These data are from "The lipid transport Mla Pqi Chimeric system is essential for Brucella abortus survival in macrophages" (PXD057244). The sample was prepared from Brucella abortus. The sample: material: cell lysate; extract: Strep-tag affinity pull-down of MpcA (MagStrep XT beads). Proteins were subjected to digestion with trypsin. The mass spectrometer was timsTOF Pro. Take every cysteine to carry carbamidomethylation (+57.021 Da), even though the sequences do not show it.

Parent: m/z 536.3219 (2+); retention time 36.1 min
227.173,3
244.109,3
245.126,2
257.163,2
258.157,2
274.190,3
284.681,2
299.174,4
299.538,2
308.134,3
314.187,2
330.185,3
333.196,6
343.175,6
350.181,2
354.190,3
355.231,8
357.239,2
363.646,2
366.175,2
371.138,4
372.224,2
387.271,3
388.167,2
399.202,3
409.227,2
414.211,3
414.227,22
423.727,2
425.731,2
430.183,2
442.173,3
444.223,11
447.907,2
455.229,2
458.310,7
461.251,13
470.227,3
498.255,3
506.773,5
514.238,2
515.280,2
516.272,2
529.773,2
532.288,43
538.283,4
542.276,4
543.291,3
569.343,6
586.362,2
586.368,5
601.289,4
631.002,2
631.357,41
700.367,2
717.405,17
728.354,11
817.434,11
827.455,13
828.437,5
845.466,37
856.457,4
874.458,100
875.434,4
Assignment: LIQMQALVR (0.99)
PTMs: none | Theoretical neutral mass: 1070.6270 Da | Share of listed intensity explained: 21% | Backbone bonds with an ion: 6 of 8 | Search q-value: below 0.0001 | Protein match: MoxR, moxR protein (moxR, Q57BW2) | Protein positions: 225-233 | Organism: Brucella abortus
Labelled peaks:
227.173,3 b2
244.109,3 ?
245.126,2 ?
257.163,2 y2-NH3
258.157,2 ?
274.190,3 y2
284.681,2 ?
299.174,4 ?
299.538,2 ?
308.134,3 ?
314.187,2 ?
330.185,3 ?
333.196,6 ?
343.175,6 ?
350.181,2 ?
354.190,3 ?
355.231,8 b3
357.239,2 ?
363.646,2 ?
366.175,2 ?
371.138,4 ?
372.224,2 ?
387.271,3 y3
388.167,2 int(QMQ)
399.202,3 ?
409.227,2 ?
414.211,3 ?
414.227,22 ?
423.727,2 ?
425.731,2 ?
430.183,2 ?
442.173,3 ?
444.223,11 ?
447.907,2 ?
455.229,2 ?
458.310,7 y4
461.251,13 ?
470.227,3 ?
498.255,3 ?
506.773,5 ?
514.238,2 ?
515.280,2 ?
516.272,2 ?
529.773,2 ?
532.288,43 ?
538.283,4 ?
542.276,4 ?
543.291,3 ?
569.343,6 y5-NH3
586.362,2 ?
586.368,5 y5
601.289,4 ?
631.002,2 ?
631.357,41 ?
700.367,2 y6-NH3
717.405,17 y6
728.354,11 ?
817.434,11 ?
827.455,13 ?
828.437,5 y7-NH3
845.466,37 y7
856.457,4 ?
874.458,100 ?
875.434,4 ?